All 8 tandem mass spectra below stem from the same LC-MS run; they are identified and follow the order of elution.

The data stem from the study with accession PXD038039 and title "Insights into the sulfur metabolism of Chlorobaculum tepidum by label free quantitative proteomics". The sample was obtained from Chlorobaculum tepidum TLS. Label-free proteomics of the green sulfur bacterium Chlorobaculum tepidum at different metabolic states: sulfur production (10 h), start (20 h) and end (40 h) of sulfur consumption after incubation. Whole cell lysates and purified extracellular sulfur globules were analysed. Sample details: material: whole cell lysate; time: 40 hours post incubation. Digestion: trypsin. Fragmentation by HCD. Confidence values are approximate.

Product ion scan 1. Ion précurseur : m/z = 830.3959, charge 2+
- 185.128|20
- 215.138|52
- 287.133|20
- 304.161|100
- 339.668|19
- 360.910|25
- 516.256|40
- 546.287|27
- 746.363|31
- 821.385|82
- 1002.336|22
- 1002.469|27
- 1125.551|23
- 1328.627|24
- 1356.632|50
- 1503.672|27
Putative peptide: EIQEEERAELEER
Match confidence: probable, 90%
Could also be: none
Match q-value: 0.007
Source protein: DNA-directed RNA polymerase subunit omega (CT0248, Q8KFS4)
Ions assigned:
215.138	a2+
287.133	y2-NH3+
304.161	y2+
516.256	y8++
546.287	y4+
746.363	y6+
821.385	parent-H2O++
1328.627	a11+
1356.632	b11+

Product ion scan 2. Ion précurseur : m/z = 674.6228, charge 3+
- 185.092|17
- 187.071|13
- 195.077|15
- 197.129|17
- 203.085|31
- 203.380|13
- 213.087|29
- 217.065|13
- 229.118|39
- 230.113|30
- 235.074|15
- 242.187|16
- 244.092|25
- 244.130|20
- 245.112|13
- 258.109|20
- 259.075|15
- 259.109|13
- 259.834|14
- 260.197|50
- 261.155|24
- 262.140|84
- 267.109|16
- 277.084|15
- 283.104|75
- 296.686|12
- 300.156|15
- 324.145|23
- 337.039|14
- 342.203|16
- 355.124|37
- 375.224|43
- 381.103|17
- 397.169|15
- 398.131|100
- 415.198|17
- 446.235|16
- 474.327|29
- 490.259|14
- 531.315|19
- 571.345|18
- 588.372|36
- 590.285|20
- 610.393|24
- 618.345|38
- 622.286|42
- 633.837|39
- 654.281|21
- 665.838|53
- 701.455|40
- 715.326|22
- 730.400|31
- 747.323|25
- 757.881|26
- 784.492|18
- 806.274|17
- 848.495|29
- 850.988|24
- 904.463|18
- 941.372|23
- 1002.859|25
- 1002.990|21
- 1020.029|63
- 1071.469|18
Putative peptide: EGNDLWHEM[+15.9949]M[+15.9949]ESGVIDK
Match confidence: probable, 90%
Could also be: none
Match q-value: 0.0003
Source protein: ATP synthase subunit beta 2 (atpD2, Q8KAC9)
Ions assigned:
187.071	b2+
244.130	y2-H2O+
245.112	y2-NH3+
262.140	y2+
283.104	b3-H2O+
375.224	y3+
398.131	b4-H2O+
415.198	int(DLW)
531.315	y5+
618.345	y6+
622.286	y11-CH4SO++
654.281	y11++
715.326	y12-CH4SO++
747.323	y12++

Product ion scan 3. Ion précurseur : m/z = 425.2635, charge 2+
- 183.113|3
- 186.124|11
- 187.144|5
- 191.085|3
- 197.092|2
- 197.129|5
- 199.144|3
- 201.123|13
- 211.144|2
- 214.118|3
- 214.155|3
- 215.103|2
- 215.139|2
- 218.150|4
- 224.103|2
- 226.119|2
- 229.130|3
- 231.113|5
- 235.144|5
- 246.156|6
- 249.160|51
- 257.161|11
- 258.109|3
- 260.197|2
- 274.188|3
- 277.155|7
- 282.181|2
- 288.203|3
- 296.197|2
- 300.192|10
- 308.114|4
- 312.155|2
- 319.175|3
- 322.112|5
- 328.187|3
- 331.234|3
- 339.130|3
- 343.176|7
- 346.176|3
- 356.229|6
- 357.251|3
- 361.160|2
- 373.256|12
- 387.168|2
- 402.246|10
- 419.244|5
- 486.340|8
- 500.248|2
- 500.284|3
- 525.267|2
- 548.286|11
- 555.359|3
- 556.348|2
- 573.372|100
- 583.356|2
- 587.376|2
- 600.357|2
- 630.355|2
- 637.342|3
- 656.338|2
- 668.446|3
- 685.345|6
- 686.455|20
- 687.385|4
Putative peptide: YLSIVVR
Match confidence: secure, 99%
Could also be: none
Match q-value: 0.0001
Source protein: P-II family protein (CT0499, Q8KF33)
Ions assigned:
183.113	int(LS-H2O)
199.144	int(VV)
201.123	int(LS)
249.160	a2+
257.161	y2-NH3+
274.188	y2+
277.155	b2+
282.181	int(SIV-H2O)
300.192	int(SIV)
346.176	b3-H2O+
356.229	y3-NH3+
373.256	y3+
486.340	y4+
555.359	y5-H2O+
556.348	y5-NH3+
573.372	y5+
668.446	y6-H2O+
686.455	y6+

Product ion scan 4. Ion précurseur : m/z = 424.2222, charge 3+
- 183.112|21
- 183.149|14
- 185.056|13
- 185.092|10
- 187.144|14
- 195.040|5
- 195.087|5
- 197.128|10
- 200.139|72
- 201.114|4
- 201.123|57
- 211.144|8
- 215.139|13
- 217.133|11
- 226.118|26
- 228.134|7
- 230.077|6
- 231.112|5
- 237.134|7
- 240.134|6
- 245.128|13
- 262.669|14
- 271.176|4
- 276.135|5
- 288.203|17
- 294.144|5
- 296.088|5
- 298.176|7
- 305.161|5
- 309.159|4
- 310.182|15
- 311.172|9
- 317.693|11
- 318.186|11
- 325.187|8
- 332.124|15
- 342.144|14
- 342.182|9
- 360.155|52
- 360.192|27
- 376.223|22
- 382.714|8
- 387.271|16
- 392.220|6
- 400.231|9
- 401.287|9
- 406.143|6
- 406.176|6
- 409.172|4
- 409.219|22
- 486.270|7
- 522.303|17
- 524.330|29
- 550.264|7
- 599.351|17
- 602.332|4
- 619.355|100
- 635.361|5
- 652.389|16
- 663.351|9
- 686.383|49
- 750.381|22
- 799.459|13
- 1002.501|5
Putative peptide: DNELFQHVIR
Match confidence: probable, 90%
Could also be: none
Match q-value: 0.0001
Source protein: Replication restart protein PriA (priA, Q8KD67)
Ions assigned:
230.077	b2+
262.669	y4++
271.176	y2-NH3+
288.203	y2+
318.186	y5-NH3++
387.271	y3+
400.231	y6++
524.330	y4+
635.361	y5-NH3+
652.389	y5+
799.459	y6+

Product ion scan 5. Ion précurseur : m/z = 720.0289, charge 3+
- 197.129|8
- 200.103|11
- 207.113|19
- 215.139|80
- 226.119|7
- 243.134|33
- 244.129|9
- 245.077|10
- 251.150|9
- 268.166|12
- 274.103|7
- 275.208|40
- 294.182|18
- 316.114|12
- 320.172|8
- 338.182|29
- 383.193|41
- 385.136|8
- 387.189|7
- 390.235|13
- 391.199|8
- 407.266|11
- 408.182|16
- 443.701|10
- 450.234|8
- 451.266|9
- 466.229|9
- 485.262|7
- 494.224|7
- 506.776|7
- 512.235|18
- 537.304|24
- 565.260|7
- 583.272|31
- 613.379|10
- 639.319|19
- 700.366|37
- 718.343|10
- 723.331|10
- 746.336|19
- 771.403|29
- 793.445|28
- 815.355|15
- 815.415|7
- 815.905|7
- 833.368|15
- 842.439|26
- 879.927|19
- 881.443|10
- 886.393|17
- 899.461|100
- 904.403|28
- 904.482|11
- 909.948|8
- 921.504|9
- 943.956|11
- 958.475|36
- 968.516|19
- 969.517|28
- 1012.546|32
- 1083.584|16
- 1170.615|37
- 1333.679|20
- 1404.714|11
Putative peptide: LEPGLDEAYSALGAAYFDKK
Match confidence: secure, 98%
Could also be: none
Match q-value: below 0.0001
Source protein: TPR domain protein (CT1837, Q8KBF0)
Ions assigned:
200.103	int(GAA)
215.139	a2+
243.134	b2+
244.129	int(DK)
245.077	int(DE)
268.166	int(PGL)
275.208	y2+
316.114	int(DEA)
383.193	int(PGLD)
390.235	y3+
391.199	int(FDK)
450.234	y8++
506.776	y9++
512.235	int(PGLDE)
537.304	y4+
583.272	int(PGLDEA)
639.319	y18+++
700.366	y5+
771.403	y6+
842.439	y7+
881.443	y16++
899.461	y8+
909.948	y17++
958.475	y18++
1012.546	y9+
1083.584	y10+
1170.615	y11+
1333.679	y12+
1404.714	y13+
Likely interfering peptide: ISHLSNLTM[+15.9949]RPFTDEAGAQGDTLIFK (4+, m/z 720.36): y2+ 294.182, b3+ 338.182, y3+ 407.266, b4+ 451.266, y7+ 793.445, y8+ 921.504

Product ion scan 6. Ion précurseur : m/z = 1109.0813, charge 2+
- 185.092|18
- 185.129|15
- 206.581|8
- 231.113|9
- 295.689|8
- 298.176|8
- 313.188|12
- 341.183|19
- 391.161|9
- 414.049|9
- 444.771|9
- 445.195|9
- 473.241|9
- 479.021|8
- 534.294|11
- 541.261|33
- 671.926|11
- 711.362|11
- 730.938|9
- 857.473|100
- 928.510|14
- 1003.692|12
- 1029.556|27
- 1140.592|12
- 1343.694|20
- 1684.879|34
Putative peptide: LAFTTPSGVWQTAPGGTLDVAK
Match confidence: probable, 90%
Could also be: none
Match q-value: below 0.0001
Source protein: Translocation and assembly module TamB C-terminal domain-containing protein (CT0208, Q8KFW2)
Ions assigned:
185.092	int(PS)
185.129	b2+
341.183	int(PSGV)
534.294	b5+
541.261	int(PGGTLD)
857.473	y9+
928.510	y10+
1029.556	y11+
1140.592	y12-NH3+
1343.694	y13+

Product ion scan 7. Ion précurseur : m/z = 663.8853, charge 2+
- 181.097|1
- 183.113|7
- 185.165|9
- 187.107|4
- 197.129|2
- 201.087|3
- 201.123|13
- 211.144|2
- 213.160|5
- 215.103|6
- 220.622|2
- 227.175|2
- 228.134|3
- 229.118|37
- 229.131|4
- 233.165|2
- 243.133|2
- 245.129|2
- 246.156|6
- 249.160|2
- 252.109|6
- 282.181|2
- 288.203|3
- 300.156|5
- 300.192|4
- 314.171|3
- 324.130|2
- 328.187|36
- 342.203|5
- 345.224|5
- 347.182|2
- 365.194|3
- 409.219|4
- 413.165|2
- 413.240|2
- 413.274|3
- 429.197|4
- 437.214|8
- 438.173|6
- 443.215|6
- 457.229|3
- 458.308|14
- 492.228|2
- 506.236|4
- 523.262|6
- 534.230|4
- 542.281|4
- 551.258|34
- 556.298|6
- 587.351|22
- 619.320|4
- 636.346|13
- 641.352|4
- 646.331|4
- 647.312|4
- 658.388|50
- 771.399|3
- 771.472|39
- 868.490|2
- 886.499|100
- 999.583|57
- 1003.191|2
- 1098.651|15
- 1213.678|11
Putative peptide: LDVLDLAEIVAR
Match confidence: secure, 99%
Could also be: none
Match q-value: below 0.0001
Source protein: Iron-sulfur cluster-binding protein (CT2146, Q8KAL0)
Ions assigned:
185.165	int(VL-CO)
187.107	int(DV-CO)
201.087	int(AE)
201.123	a2+
213.160	int(VL)
215.103	int(DV)
229.118	b2+
229.131	y2-NH3+
243.133	int(EI)
246.156	y2+
300.156	int(DLA)
300.192	a3+
314.171	int(LAE)
328.187	b3+
342.203	int(LDL)
345.224	y3+
413.240	int(LDLA)
429.197	int(DLAE)
443.215	int(DVLD)
458.308	y4+
556.298	b5+
587.351	y5+
658.388	y6+
771.472	y7+
868.490	y8-H2O+
886.499	y8+
999.583	y9+
1098.651	y10+
1213.678	y11+

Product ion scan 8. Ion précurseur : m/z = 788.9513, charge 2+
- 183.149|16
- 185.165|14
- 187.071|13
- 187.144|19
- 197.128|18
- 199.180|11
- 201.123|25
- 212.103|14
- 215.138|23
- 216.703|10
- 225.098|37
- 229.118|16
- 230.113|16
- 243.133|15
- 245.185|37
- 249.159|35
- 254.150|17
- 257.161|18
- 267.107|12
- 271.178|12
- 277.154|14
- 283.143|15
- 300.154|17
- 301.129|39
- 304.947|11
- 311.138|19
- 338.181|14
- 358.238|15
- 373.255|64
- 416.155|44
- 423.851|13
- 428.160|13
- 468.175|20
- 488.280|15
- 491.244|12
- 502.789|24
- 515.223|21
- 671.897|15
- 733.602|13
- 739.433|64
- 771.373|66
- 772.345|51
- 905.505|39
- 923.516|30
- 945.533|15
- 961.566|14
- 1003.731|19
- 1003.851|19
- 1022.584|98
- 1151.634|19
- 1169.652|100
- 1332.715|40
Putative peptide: KPELGTLPSVFYII
Match confidence: probable, 90%
Could also be: none
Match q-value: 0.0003
Source protein: Polysulfide reductase, subunit B, putative (CT2241, Q8KAC2)
Ions assigned:
245.185	y2+
300.154	int(ELG)
502.789	b10-H2O++
739.433	b7+
905.505	b9-H2O+
923.516	b9+
1022.584	b10+
1151.634	b11-H2O+
1169.652	b11+
1332.715	b12+